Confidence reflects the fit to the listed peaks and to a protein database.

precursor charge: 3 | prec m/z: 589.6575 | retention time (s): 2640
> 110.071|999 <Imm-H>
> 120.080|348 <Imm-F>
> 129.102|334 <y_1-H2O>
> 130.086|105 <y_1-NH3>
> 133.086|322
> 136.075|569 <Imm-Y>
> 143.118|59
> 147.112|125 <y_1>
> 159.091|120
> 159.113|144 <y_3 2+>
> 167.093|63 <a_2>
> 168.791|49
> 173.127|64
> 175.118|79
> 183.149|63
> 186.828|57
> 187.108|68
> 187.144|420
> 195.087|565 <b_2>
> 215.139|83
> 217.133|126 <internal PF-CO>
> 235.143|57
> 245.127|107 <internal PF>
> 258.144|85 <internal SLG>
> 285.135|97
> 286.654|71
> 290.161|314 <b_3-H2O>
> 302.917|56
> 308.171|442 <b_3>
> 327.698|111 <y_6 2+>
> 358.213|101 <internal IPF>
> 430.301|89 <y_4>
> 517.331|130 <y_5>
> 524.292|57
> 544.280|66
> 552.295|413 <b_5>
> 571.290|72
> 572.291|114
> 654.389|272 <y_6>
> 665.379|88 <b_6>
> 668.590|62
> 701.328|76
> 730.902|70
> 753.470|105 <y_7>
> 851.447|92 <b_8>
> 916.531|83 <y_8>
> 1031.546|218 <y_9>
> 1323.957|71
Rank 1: HGIPFLADYVHSLGLK [confident, 99%]
Modified residues: none
Species: Homo sapiens
Neutral mass: 1765.951 Da
Residues whose order the peaks leave open: H1-G2, P4-F5, G14-L15

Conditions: Sampled organism(s): Homo sapiens. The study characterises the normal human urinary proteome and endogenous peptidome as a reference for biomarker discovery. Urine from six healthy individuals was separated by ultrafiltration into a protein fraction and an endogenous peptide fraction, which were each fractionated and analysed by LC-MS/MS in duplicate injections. The sample: material: urine; clinical group: healthy; extract: protein fraction (ultrafiltration retentate, digested); fraction: fraction 7-9; method: LC-MS/MS, Q Exactive. Fragment ions were generated by HCD.